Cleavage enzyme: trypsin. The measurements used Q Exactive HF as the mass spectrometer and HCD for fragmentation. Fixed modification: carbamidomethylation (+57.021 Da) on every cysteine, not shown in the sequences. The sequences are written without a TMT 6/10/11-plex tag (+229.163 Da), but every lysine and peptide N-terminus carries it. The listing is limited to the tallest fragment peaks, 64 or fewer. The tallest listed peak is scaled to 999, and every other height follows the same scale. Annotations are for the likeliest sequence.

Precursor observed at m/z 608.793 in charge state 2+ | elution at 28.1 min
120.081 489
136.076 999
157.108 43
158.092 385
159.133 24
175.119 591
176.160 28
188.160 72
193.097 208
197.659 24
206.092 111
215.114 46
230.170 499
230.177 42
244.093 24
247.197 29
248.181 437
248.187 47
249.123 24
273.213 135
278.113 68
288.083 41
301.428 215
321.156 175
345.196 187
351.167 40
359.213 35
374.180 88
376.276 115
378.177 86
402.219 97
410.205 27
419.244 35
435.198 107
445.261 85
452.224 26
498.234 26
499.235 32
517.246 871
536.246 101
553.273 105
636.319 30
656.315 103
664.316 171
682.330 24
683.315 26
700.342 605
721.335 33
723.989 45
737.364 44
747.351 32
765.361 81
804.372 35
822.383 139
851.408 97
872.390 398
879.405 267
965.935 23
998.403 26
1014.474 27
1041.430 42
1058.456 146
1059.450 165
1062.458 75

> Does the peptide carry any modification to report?
Yes, the peptide carries deamidation on N1.

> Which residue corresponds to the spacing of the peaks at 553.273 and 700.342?
The spacing of 147.069 matches phenylalanine (F), whose residue mass is 147.068.

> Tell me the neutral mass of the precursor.
In daltons, 1215.571, from (m/z − 1.00728) × 2.

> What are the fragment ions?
{"175.119": "y1", "452.224": "y4", "553.273": "y5", "700.342": "y6", "872.390": "y8", "345.196": "b1", "402.219": "b2", "517.246": "b3", "664.316": "b4", "765.361": "b5", "822.383": "b6", "879.405": "b7", "157.108": "y1-H2O", "158.092": "y1-NH3", "321.156": "y2-NH3", "378.177": "y3-NH3", "435.198": "y4-NH3", "536.246": "y5-NH3", "682.330": "y6-H2O", "683.315": "y6-NH3", "499.235": "b3-H2O", "747.351": "b5-H2O", "804.372": "b6-H2O", "636.319": "a4", "737.364": "a5", "851.408": "a7", "249.123": "internal-FT", "278.113": "internal-GGY", "120.081": "imm. F", "136.076": "imm. Y", "230.170": "cleaved tag"}

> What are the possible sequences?
N[Deamidated]GDFTGGYR - 99%

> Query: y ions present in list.
y1, y4, y5, y6 and y8.

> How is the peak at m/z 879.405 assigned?
m/z 879.405, ion b7, the first 7 residues (NGDFTGG), charge 1+.